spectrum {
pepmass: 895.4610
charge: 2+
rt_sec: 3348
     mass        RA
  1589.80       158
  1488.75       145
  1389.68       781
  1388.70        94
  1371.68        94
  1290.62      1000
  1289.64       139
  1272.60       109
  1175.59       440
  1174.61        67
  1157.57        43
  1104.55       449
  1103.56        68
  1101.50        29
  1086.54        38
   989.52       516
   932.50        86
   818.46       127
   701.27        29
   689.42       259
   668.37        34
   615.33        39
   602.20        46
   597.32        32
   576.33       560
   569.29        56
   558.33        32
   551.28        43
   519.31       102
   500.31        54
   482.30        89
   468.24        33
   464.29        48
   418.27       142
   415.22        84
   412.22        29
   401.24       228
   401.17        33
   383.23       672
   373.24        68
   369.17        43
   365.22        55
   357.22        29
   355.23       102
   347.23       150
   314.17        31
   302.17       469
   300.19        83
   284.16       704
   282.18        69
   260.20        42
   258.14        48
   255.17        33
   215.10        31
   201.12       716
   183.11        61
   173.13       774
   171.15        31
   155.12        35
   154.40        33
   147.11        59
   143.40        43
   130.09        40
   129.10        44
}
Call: TVTVVDAN[Deamidated]GNEIGTASIK (prob. 0.99)
Elemental formula: C75H128N20O30 | Theoretical neutral mass: 1788.9105 Da | Error: -1.7 ppm | Intensity explained: 90% | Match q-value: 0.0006 | Taxon: Segatella baroniae
Annotated peaks:
129.10 → y1-H2O
130.09 → y1-NH3
147.11 → y1
173.13 → a2
183.11 → b2-H2O
201.12 → b2
215.10 → int VD
260.20 → y2
282.18 → int VTV-H2O
284.16 → b3-H2O
300.19 → int VTV
302.17 → b3
314.17 → int VVD
347.23 → y3
373.24 → a4
383.23 → b4-H2O
401.17 → int VDAN[Deamidated]
401.24 → b4
415.22 → int TVVD
418.27 → y4
482.30 → b5-H2O
500.31 → b5
519.31 → y5
558.33 → y6-H2O
576.33 → y6
597.32 → b6-H2O
615.33 → b6
668.37 → b7-H2O
689.42 → y7
818.46 → y8
932.50 → y9
989.52 → y10
1086.54 → y11-H2O
1101.50 → b11
1104.55 → y11
1157.57 → y12-H2O
1175.59 → y12
1272.60 → y13-H2O
1290.62 → y13
1371.68 → y14-H2O
1389.68 → y14
1488.75 → y15
1589.80 → y16

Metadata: Source organism: Segatella baroniae B14. Recorded for this sample: strain: B14; material: cells; medium: M2-B. enzyme=trypsin. Instrument = Q Exactive HF; fragmentation = HCD.